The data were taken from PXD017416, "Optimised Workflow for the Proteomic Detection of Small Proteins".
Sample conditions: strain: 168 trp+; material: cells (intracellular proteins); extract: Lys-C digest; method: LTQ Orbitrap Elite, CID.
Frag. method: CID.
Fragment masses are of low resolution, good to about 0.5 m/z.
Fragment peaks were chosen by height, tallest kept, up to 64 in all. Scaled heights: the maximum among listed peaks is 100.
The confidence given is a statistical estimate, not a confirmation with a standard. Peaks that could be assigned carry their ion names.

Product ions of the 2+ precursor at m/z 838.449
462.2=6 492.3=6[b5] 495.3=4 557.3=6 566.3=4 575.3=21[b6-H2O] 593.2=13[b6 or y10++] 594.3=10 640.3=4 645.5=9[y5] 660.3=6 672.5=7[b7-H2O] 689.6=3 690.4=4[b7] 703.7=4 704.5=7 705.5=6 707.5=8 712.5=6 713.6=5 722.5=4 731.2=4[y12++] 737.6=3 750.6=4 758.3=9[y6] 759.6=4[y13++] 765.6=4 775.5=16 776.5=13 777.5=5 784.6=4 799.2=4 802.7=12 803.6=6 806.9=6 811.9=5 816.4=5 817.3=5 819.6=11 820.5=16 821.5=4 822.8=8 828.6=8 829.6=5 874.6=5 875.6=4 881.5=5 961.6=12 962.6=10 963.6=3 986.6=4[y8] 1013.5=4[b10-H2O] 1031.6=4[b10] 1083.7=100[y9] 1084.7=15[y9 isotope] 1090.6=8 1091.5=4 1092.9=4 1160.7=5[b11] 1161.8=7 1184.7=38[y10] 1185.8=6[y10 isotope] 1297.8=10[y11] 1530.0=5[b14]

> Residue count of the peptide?
15 residues.

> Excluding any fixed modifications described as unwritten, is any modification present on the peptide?
Negative.

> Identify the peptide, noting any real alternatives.
1. ASGYLTPDLLEQQIK (99%)

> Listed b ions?
b5, b7, b10, b11 and b14.

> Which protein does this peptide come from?
Probable nitronate monooxygenase (yrpB, O05413), residues 42 to 56.